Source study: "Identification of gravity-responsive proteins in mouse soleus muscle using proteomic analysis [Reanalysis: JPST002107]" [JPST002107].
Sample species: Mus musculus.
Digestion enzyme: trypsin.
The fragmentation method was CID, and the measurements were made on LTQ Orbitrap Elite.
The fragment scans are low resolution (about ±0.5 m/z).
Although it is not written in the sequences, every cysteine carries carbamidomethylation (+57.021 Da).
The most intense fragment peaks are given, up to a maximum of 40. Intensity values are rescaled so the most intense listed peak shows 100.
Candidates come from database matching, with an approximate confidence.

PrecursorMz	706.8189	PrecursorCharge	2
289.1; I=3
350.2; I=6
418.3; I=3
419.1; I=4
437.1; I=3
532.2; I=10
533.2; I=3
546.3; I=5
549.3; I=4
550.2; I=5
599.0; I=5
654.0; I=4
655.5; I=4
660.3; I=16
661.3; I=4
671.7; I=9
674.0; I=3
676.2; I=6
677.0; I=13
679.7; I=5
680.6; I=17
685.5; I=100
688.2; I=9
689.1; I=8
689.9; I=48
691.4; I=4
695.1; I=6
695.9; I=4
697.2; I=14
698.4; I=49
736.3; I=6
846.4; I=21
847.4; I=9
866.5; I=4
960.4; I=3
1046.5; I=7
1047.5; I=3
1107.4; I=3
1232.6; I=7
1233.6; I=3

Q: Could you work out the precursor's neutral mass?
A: 1411.623 Da, found by subtracting 1.00728 from the m/z and multiplying the difference by 2.

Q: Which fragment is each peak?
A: y2 +NR 289.1, y3 +E 418.3, y4 +Q 546.3, y5 +N 660.3, y6 +W 846.4, y8 +SL 1046.5, y10 +GE 1232.6, b4-NH3 437.1, b5-H2O 549.3, b5-NH3 550.2, b6-NH3 736.3, b9-NH3 1107.4, y5+i 661.3, y6+i 847.4, y8+i 1047.5, y10+i 1233.6

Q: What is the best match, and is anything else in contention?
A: (carb)-HGESLWNQENR
How sure: 90%
Runners-up: none in contention